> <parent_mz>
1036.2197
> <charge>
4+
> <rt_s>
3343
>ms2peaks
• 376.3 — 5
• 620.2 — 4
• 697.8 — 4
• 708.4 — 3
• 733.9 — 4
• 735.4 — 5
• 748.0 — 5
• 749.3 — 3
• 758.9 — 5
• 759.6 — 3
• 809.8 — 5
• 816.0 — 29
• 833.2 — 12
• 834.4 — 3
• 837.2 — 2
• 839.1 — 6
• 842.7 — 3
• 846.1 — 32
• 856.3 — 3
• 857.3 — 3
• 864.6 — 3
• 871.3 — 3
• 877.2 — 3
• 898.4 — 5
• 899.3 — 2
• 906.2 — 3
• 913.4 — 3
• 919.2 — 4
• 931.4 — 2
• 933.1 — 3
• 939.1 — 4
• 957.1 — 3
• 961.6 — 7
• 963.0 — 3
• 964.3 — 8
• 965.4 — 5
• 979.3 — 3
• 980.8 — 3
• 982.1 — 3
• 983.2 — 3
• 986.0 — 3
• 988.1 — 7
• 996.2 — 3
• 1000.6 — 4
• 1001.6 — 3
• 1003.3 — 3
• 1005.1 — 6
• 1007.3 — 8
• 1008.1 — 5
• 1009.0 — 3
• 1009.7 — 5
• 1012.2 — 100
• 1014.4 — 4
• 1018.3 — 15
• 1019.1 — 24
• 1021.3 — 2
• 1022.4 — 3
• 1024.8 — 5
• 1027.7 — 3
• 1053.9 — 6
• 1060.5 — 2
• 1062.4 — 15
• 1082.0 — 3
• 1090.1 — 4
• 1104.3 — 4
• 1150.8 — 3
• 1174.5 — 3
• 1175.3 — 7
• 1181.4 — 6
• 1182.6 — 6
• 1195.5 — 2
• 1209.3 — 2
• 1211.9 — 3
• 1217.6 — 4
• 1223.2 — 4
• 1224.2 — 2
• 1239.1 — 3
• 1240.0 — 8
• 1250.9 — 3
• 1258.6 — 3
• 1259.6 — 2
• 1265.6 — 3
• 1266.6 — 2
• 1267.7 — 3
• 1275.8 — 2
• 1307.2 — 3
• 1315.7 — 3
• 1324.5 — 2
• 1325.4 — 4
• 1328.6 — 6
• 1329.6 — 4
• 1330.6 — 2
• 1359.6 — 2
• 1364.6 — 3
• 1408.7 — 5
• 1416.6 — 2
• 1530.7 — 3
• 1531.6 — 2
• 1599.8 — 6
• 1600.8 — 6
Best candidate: (tmt)-IFDEVMGC(cam)FSDS(ph)PPQSPTFPEAGHTSLYDEDK(tmt) (probable) or (tmt)-IFDEVMGC(cam)FS(ph)DSPPQSPTFPEAGHTSLYDEDK(tmt) (unlikely)
Same sequence; the site is what is uncertain.
Modifications: a TMT 6/10/11-plex tag on the N-terminus, carbamidomethylation on C8, phosphorylation on S12 and a TMT 6/10/11-plex tag on K32; Molecular formula: C174[13C]8H268N39[15N]2O63PS2; Monoisotopic mass: 4140.8416 Da; Error: +2.0 ppm; Protein: Acetyl-CoA carboxylase 1 (ACACA, Q13085); Location: 1248-1279
Fragment matches, taking the likeliest candidate: y1 376.3, y3 620.2, y4 735.4, y20^3+ 816.0, b5 833.2, b5 M+1 834.4, y13^2+ 846.1, y5 898.4, y5 M+1 899.3, b6 964.3, b6 M+1 965.4, precursor-H3PO4^4+ 1012.2, y16^2+ 1018.3, b7 1021.3, y17^2+ 1062.4, b9 1328.6, b9 M+1 1329.6

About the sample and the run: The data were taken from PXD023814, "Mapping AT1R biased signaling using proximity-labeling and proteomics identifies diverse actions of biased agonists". The sample under study is from Homo sapiens. Recorded for this sample: material: cells (streptavidin-enriched proximity-labeled proteins); genotype: doxycycline-inducible AT1R-APEX overexpression; extract: biotin-streptavidin enrichment; method: TMT multiplexed labeling, Orbitrap. Digest: trypsin. Fragmentation mode: CID. Low-resolution MS/MS; allow 0.5 m/z on fragment masses.